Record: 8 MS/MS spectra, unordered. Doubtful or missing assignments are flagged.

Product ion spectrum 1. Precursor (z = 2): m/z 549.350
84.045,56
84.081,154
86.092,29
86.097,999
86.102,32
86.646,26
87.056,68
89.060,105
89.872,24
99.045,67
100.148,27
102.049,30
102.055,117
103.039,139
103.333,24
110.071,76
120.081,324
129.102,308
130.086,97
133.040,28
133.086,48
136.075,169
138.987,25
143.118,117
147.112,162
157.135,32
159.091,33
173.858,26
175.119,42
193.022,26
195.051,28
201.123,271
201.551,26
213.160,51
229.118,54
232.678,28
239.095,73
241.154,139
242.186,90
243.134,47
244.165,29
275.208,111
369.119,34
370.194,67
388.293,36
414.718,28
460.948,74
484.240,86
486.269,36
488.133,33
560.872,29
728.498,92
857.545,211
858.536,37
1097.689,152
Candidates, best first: {"(+27.99)-VIENIILKK": "low, 60%", "(+27.99)-VIENLILKK": "very low, 25%"}
These differ only by I and L, which have the same mass.
Fragment annotation for the leading candidate:
  84.045 immonium E-H2O
  84.081 immonium K-NH3
  86.097 immonium L/I
  87.056 immonium N
  102.055 immonium E
  129.102 y1-H2O+
  130.086 y1-NH3+
  147.112 y1+
  213.160 a2+
  241.154 b2+
  275.208 y2+
  370.194 b3+
  388.293 y3+
  484.240 b4+
  728.498 y6+
  857.545 y7+
  1097.689 precursor+

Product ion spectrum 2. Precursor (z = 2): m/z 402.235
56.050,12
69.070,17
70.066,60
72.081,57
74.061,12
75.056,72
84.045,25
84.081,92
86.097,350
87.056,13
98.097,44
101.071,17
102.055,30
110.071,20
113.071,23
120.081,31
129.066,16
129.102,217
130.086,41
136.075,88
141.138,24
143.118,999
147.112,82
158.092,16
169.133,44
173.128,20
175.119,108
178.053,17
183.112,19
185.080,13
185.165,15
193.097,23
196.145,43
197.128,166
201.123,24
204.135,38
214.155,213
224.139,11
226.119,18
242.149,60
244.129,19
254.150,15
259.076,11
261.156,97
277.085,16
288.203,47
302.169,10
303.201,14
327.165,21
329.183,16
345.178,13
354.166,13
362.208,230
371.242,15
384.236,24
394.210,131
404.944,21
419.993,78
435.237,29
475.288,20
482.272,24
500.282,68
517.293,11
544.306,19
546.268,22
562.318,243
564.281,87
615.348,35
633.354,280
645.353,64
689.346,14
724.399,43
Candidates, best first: {"(+57.02)-IASLTNK": "fairly high, 85%", "another sequence or form": "very low, 15%"}
Molecular formula: C34H62N10O12; Protein match: Ppx/GppA phosphatase family protein (SAMN05444388_10119, A0A1M5FMY7)
Fragment annotation:
  74.061 immonium T
  84.081 immonium K-NH3
  86.097 immonium L/I
  87.056 immonium N
  129.102 y1-H2O+
  130.086 y1-NH3+
  143.118 a1+
  147.112 y1+
  173.128 int(SL-CO)
  183.112 int(SL-H2O)
  201.123 int(SL)
  214.155 a2+
  224.139 b2-H2O+
  242.149 b2+
  244.129 y2-NH3+
  261.156 y2+
  302.169 int(SLT)
  329.183 b3+
  345.178 y3-NH3+
  362.208 y3+
  475.288 y4+
  544.306 y5-H2O+
  562.318 y5+
  615.348 y6-H2O+
  633.354 y6+

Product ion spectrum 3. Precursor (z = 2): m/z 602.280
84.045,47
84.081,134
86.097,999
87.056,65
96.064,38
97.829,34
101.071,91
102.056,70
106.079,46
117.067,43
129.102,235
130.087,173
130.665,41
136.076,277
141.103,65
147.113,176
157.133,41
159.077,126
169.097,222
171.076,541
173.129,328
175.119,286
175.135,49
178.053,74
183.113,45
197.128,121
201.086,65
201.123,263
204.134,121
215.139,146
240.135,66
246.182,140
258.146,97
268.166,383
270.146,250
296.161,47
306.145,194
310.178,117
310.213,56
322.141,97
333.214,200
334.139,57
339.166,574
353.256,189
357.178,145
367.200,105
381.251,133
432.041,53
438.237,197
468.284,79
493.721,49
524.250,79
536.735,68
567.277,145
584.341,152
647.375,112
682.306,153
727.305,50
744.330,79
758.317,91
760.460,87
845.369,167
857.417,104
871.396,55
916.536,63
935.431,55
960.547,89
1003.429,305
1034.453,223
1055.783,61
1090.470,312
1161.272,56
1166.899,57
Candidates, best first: {"LSGTYDAE(+57.02)YK": "medium, 70%", "another sequence or form": "very low, 30%"}
Fragment annotation:
  84.081 immonium K-NH3
  86.097 immonium L/I
  129.102 y1-H2O+
  130.087 y1-NH3+
  136.076 immonium Y
  147.113 y1+
  173.129 a2+
  183.113 b2-H2O+
  201.123 b2+
  240.135 b3-H2O+
  258.146 b3+
  310.178 y2+
  322.141 int(GTY)
  536.735 y9-H2O++
  567.277 y4+
  682.306 y5+
  845.369 y6+
  1003.429 y8+
  1090.470 y9+

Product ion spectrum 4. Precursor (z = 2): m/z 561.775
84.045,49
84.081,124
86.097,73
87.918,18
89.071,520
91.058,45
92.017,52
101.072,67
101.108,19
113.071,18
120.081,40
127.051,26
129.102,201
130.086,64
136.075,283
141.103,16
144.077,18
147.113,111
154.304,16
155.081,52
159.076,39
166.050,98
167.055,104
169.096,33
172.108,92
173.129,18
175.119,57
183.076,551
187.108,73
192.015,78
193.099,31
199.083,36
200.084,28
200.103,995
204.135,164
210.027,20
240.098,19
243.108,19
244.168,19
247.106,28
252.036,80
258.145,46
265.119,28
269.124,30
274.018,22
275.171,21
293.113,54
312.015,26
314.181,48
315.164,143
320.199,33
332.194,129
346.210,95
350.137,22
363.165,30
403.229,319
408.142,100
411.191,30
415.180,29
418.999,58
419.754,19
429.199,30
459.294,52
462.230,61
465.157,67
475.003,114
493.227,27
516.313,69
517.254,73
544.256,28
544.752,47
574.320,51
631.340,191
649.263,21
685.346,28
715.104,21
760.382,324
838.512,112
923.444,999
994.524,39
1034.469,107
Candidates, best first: no reliable match

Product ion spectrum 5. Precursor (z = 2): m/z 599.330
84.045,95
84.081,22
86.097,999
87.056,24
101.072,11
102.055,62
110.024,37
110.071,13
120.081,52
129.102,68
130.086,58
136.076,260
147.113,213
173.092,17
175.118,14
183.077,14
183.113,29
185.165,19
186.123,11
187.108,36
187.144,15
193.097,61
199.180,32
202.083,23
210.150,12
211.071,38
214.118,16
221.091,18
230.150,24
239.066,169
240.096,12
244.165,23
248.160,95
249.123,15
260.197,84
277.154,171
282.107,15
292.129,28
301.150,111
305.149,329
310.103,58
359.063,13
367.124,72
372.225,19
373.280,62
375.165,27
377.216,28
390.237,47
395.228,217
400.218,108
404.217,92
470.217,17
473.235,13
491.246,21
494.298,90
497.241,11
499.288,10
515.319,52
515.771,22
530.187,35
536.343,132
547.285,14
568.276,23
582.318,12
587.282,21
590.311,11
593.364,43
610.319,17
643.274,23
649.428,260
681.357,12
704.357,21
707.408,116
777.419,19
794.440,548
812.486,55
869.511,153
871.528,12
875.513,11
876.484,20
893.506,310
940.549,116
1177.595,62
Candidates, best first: {"(+27.99)-YIVSNVVFTK": "fairly high, 85%", "another sequence or form": "very low, 15%"}
Molecular formula: C57H88N12O16
Fragment annotation:
  84.081 immonium K-NH3
  86.097 immonium L/I
  87.056 immonium N
  120.081 immonium F
  129.102 y1-H2O+
  130.086 y1-NH3+
  136.076 immonium Y
  147.113 y1+
  186.123 int(NV-CO)
  187.108 int(VS)
  202.083 int(SN)
  214.118 int(NV)
  230.150 y2-H2O+
  248.160 y2+
  249.123 int(FT)
  277.154 a2+
  301.150 int(VSN)
  305.149 b2+
  377.216 y3-H2O+
  395.228 y3+
  400.218 int(VSNV)
  404.217 b3+
  473.235 b4-H2O+
  491.246 b4+
  494.298 y4+
  587.282 b5-H2O+
  593.364 y5+
  704.357 b6+
  707.408 y6+
  777.419 y7-NH3+
  794.440 y7+
  876.484 y8-NH3+
  893.506 y8+

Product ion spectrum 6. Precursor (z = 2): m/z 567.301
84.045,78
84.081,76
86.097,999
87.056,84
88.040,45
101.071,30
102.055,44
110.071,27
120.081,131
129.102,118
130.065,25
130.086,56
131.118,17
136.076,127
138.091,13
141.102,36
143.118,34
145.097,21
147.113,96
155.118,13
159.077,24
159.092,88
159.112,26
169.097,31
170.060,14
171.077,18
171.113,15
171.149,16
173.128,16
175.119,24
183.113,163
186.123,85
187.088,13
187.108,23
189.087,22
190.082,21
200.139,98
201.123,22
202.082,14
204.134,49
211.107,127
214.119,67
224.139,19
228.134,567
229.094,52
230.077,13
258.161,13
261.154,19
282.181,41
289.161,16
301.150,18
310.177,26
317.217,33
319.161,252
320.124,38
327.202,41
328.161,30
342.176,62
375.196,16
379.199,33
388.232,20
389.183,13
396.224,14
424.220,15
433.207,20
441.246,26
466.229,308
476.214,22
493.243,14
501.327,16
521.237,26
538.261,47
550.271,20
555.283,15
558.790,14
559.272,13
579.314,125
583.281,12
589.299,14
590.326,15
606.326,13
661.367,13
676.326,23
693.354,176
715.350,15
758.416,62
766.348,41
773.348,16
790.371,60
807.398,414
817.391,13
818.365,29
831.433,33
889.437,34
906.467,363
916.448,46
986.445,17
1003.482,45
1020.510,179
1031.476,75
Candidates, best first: {"LNVNNLFD(+57.02)K": "medium, 75%", "another sequence or form": "very low, 25%"}
Fragment annotation:
  84.081 immonium K-NH3
  86.097 immonium L/I
  87.056 immonium N
  120.081 immonium F
  129.102 y1-H2O+
  130.086 y1-NH3+
  147.113 y1+
  186.123 int(NV-CO)
  200.139 a2+
  211.107 b2-NH3+
  214.119 int(NV)
  228.134 b2+
  229.094 int(NN)
  301.150 y2-H2O+
  310.177 b3-NH3+
  319.161 y2+
  320.124 int(FD(+57.02))
  327.202 b3+
  328.161 int(NVN)
  342.176 int(NNL)
  424.220 b4-NH3+
  433.207 int(LFD(+57.02))
  441.246 b4+
  466.229 y3+
  538.261 b5-NH3+
  555.283 b5+
  558.790 precursor-NH3++
  579.314 y4+
  676.326 y5-NH3+
  693.354 y5+
  790.371 y6-NH3+
  807.398 y6+
  889.437 y7-NH3+
  906.467 y7+
  1003.482 y8-NH3+
  1020.510 y8+

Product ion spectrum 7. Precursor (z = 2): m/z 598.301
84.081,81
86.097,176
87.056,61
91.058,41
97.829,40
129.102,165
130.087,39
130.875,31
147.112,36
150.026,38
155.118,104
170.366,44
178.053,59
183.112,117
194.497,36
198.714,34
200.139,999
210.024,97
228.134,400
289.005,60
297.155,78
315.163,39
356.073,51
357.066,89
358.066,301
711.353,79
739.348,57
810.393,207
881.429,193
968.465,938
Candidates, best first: {"NLSAAADS(+27.99)YKK": "low, 60%", "NLSAAADSYK(+27.99)K": "very low, 25%", "another sequence or form": "very low, 15%"}
Localization is not certain.
Protein match: Tetratricopeptide repeat-containing protein (SAMN05444388_105333, A0A1M5PDG3)
Fragment annotation for the leading candidate:
  84.081 immonium K-NH3
  86.097 immonium L/I
  87.056 a1+
  129.102 y1-H2O+
  130.087 y1-NH3+
  147.112 y1+
  200.139 a2+
  228.134 b2+
  297.155 b3-H2O+
  315.163 b3+
  739.348 y6+
  810.393 y7+
  881.429 y8+
  968.465 y9+

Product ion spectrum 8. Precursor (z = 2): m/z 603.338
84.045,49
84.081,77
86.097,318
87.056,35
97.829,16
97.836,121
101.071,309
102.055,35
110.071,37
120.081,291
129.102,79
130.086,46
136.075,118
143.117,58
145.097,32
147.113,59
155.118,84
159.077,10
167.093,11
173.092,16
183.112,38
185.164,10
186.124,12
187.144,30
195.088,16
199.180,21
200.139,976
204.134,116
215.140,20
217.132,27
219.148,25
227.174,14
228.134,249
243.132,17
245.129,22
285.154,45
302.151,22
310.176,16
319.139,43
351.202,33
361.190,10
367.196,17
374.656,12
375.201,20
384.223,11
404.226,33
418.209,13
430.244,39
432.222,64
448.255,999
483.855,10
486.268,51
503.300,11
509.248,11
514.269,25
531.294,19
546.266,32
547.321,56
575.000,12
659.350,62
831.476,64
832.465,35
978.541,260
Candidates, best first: {"(+57.02)-AVFGNLVPFGK": "medium, 75%", "another sequence or form": "very low, 25%"}
Fragment annotation:
  84.081 immonium K-NH3
  86.097 immonium L/I
  87.056 immonium N
  101.071 a1+
  120.081 immonium F
  129.102 y1-H2O+
  130.086 y1-NH3+
  147.113 y1+
  186.124 y2-H2O+
  200.139 a2+
  204.134 y2+
  217.132 int(PF-CO)
  228.134 b2+
  245.129 int(PF)
  285.154 int(GNL)
  302.151 int(PFG)
  319.139 int(FGN)
  351.202 y3+
  375.201 b3+
  384.223 int(GNLV)
  404.226 a4+
  418.209 int(VFGN)
  430.244 y4-H2O+
  432.222 b4+
  448.255 y4+
  546.266 b5+
  547.321 y5+
  659.350 b6+
  831.476 y8+
  978.541 y9+

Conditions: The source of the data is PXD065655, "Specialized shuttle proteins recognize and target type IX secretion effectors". The sample was obtained from Flavobacterium johnsoniae. The digestion used trypsin. Recorded on Q Exactive Plus. Note that fragments of known charge are reported as if singly charged.